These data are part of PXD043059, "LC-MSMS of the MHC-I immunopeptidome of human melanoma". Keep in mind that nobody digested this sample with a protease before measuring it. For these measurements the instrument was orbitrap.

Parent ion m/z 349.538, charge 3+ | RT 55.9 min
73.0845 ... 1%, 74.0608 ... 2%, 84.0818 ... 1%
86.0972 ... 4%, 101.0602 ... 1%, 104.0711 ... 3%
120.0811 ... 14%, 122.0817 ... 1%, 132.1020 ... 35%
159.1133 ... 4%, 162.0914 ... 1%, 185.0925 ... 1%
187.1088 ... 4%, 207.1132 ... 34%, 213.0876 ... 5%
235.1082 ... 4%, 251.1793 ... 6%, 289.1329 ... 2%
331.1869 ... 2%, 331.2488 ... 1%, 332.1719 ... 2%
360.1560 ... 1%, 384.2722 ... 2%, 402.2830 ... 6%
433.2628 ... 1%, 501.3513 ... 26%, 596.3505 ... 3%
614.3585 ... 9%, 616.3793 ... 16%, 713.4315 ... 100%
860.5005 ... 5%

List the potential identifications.
VSFPDVRKV (99%)

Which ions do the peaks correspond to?
imm K-NH3	84.0818
imm F	120.0811
a2	159.1133
internal PD-CO	185.0925
b2	187.1088
internal SF-CO	207.1132
internal PD	213.0876
internal SF	235.1082
y4²⁺	251.1793
internal FPD	360.1560
y3-H2O	384.2722
y3	402.2830
y4	501.3513
internal PDVRK	596.3505
y5	616.3793
y6	713.4315
y7	860.5005

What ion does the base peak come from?
Ion: y6. m/z: 713.4315. Corresponds to the last 6 residues (PDVRKV), charge 1+.